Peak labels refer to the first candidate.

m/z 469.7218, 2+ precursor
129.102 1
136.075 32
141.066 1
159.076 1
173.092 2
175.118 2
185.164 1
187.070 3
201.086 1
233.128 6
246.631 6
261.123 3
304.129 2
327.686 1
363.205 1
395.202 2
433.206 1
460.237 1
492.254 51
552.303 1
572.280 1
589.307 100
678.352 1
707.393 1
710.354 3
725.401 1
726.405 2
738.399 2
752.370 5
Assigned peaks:
| m/z | ion |
|---|---|
| 175.12 | y1+ |
| 395.20 | y3+ |
| 492.25 | y4+ |
| 246.63 | y4++ |
| 589.31 | y5+ |
| 752.37 | y6+ |
| 187.07 | b2+ |
| 572.28 | y5-NH3+ |
| 159.08 | a2+ |
| 233.13 | internal YP-CO |
| 261.12 | internal YP |
| 136.08 | imm. Y |
Candidate peptides:
1. ADYPPYGR | 99%
Modified residues: none | Chemical formula: C43H59N11O13 | Error: -0.4 ppm | Matched intensity: 90% | Bonds covered: 5 of 7 | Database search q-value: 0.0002 | Observed mass: 937.429 Da

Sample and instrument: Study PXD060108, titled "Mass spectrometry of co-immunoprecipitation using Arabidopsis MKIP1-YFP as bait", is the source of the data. The sample is from Arabidopsis thaliana. Sample conditions: strain: Col-0; extract: anti-YFP co-immunoprecipitate. Proteins were digested with trypsin. For these measurements the instrument was Q Exactive. Processing: isotope clusters collapsed and converted to charge 1; other peaks left as measured.